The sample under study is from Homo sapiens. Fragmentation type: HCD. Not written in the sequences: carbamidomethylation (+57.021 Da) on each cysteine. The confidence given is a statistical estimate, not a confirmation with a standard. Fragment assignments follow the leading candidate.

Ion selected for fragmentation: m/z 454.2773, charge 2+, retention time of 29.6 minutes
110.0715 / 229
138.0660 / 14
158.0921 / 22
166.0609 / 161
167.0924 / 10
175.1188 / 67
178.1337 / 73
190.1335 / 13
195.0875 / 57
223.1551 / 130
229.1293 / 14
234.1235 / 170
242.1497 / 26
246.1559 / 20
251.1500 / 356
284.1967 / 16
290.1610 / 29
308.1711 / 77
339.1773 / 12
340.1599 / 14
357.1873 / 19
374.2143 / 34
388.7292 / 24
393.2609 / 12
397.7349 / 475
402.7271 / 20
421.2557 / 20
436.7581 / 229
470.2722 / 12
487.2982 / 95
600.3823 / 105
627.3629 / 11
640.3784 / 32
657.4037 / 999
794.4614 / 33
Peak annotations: 175.12 is y(1)+, 246.16 is y(2)+, 374.21 is y(3)+, 487.30 is y(4)+, 600.38 is y(5)+, 657.40 is y(6)+, 794.46 is y(7)+, 397.73 is y(7)++, 251.15 is b(2)+, 308.17 is b(3)+, 421.26 is b(4)+, 158.09 is y(1)-NH3+, 229.13 is y(2)-NH3+, 357.19 is y(3)-NH3+, 470.27 is y(4)-NH3+, 640.38 is y(6)-NH3+, 290.16 is b(3)-H2O+, 223.16 is a(2)+, 393.26 is a(4)+, 167.09 is internal-HG-CO, 195.09 is internal-HG, 242.15 is internal-LQ, 284.20 is internal-GLL, 110.07 is H immonium
Candidate: LHGLLQAR 0.99
Modifications: none
Elemental formula: C40H70N14O10
Monoisotopic mass: 906.5399 Da
Mass error: +0.1 ppm
Source protein: Multiple inositol polyphosphate phosphatase 1 (MINPP1, Q9UNW1)
Taxon: Homo sapiens
Neutral mass: 906.540 Da
Residues whose order the peaks leave open: none